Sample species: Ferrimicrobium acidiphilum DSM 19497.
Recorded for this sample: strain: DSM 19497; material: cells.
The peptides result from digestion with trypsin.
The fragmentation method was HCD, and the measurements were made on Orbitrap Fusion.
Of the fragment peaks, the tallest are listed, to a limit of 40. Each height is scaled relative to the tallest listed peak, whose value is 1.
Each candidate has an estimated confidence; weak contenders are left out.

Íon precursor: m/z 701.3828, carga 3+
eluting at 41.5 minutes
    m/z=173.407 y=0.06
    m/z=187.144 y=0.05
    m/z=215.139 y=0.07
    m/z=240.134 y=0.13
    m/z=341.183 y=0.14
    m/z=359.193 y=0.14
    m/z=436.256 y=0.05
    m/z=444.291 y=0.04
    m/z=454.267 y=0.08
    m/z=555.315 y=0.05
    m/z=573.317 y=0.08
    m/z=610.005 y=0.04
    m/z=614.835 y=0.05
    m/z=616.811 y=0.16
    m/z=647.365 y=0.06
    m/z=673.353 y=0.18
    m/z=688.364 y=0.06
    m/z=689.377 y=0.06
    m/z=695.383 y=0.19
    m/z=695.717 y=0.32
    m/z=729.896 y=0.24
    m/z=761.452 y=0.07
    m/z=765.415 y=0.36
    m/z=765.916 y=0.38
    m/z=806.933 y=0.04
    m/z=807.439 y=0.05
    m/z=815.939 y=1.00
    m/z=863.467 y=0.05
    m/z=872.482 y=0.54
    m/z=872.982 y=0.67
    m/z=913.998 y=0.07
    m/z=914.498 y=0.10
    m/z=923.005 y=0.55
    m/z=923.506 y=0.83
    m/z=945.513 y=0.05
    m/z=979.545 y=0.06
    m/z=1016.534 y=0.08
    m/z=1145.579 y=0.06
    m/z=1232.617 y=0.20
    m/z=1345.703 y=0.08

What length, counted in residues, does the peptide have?
It contains 20 residues.

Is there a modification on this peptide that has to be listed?
No modification to report.

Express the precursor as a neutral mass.
(m/z − 1.00728) × 3 = 2101.127 Da.

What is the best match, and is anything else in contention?
GSLTLTALLSEAEKDEIVGR (0.99)

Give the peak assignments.
int LT-CO (187.144), int LT (215.139), b3-H2O (240.134), b4-H2O (341.183), b4 (359.193), y4 (444.291), b5-H2O (454.267), b6-H2O (555.315), y11^2 (616.811), y12^2 (673.353), y6 (688.364), prec-H2O^3 (695.383), prec-H2O^3 13C (695.717), y13^2 (729.896), b15^2 (765.415), b15^2 13C (765.916), y15-H2O^2 (806.933), y15-H2O^2 13C (807.439), y15^2 (815.939), y16-H2O^2 (863.467), y16^2 (872.482), y16^2 13C (872.982), y17-H2O^2 (913.998), y17-NH3^2 (914.498), y17^2 (923.005), y17^2 13C (923.506), y18^2 (979.545), y9 (1016.534), y10 (1145.579), y11 (1232.617), y12 (1345.703)